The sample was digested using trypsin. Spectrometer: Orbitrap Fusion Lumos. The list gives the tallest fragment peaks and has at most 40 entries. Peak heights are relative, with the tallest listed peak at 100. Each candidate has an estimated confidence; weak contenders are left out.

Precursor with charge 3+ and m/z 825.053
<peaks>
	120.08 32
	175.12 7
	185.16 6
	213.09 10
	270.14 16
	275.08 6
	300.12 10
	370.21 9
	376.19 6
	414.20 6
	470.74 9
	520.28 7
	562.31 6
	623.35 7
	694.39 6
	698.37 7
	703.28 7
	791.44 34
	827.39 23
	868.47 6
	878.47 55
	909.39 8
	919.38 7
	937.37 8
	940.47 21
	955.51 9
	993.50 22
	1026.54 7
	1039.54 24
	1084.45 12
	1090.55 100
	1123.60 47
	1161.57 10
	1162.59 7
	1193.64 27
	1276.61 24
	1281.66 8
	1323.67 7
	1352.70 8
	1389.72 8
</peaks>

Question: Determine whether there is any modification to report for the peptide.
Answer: Yes, as follows: carbamidomethylation on C2.

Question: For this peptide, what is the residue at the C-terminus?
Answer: Arginine (R).

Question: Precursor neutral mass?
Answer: In daltons, 2472.137, from (m/z − 1.00728) × 3.

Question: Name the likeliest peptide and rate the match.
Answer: NC(+57.02)DKGQSFFIDAPDSPATLAYR
How sure: 99%
Close rivals: none found

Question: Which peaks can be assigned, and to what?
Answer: 175.12 y1, 623.35 y5, 694.39 y6, 791.44 y7, 878.47 y8, 993.50 y9, 1090.55 y10, 1161.57 y11, 1276.61 y12, 1389.72 y13, 275.08 b2, 703.28 b6, 937.37 b8, 1084.45 b9, 919.38 b8-H2O, 909.39 a8, 213.09 internal PD, 270.14 internal PAT, 300.12 internal PDS, 376.19 internal FID, 120.08 Imm-F

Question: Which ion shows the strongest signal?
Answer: m/z 1090.55 is y10: the last 10 residues (PDSPATLAYR), charge 1+.

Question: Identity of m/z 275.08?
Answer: The annotation at m/z 275.08 is b2, which stands for the first 2 residues (NC), charge 1+.

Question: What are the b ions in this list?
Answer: b2, b6, b8 and b9.

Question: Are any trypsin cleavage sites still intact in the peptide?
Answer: Yes; the enzyme missed 1, after K4.